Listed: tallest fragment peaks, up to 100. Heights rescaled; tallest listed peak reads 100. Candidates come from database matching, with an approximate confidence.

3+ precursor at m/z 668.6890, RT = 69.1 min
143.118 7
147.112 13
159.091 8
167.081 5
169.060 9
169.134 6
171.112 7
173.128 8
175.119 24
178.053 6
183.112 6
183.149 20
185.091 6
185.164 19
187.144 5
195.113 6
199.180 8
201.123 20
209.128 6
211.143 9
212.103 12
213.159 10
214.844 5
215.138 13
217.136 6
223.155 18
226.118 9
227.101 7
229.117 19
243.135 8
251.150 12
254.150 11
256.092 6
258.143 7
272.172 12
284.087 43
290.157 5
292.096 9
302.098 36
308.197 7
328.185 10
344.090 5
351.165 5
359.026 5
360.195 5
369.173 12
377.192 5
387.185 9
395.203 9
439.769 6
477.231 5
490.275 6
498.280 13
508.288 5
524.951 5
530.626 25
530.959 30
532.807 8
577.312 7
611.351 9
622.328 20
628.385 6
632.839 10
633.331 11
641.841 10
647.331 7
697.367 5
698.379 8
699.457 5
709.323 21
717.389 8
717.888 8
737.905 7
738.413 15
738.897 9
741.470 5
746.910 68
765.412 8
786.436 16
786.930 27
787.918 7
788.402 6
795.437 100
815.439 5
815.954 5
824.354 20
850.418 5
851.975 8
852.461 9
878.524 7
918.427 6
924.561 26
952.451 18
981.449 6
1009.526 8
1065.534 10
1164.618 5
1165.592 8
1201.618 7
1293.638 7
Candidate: EGDLPPLW[Dioxidation]WHIVTRPR
Match probability: 0.80
Not ruled out: EGDLPPLWW[Dioxidation]HIVTRPR (0.05)
The fragments leave the site open.
Protein match: NADH dehydrogenase [ubiquinone] 1 beta subcomplex subunit 9 (Ndufb9, B5DER0); Position in protein: 160-175; Species: Rattus norvegicus
Marked peaks for the leading candidate: y1 = 175.12, y2 = 272.17, y5 = 628.39, y6 = 741.47, y7 = 878.52, y7 2+ = 439.77, y8 2+ = 532.81, y9 2+ = 641.84, y10 2+ = 698.38, y11 2+ = 746.91, y12 2+ = 795.44, y13 2+ = 851.98, b3 = 302.10, y5-NH3 = 611.35, y9-H2O 2+ = 632.84, y9-NH3 2+ = 633.33, y11-H2O 2+ = 737.91, y12-H2O 2+ = 786.44, y12-NH3 2+ = 786.93, b2-H2O = 169.06, b3-H2O = 284.09, int LPP = 308.20, imm W = 159.09

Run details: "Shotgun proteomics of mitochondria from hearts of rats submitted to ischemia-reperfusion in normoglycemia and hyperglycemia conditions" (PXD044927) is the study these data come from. The sample was obtained from Rattus norvegicus. Enzyme: trypsin. Spectra from Q Exactive HF.